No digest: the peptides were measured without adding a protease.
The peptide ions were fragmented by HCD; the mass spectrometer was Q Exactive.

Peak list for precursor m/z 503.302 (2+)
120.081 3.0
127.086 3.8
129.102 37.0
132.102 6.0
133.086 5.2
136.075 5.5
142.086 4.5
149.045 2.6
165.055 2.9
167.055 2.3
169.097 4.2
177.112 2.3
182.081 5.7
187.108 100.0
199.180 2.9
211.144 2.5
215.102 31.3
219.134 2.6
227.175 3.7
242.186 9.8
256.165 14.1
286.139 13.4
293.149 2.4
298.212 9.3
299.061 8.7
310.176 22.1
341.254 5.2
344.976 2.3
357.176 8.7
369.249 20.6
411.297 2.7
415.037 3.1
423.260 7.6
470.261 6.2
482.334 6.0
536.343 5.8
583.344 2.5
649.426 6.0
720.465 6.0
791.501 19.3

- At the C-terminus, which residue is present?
  Y (tyrosine).

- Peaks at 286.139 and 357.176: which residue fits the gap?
  Gap 71.037: alanine (A), residue mass 71.037.

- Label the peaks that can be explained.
  182.081: y1, 310.176: y2, 423.260: y3, 536.343: y4, 649.426: y5, 720.465: y6, 791.501: y7, 215.102: b2, 286.139: b3, 357.176: b4, 470.261: b5, 583.344: b6, 293.149: y2-17, 187.108: a2, 199.180: internal LL-28, 227.175: internal LL, 242.186: internal IK, 256.165: internal AAL, 298.212: internal ALL, 369.249: internal AALL, 411.297: internal ALLI, 136.075: immonium Y

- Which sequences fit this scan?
  DVAALLIKY
Probability correct: 0.99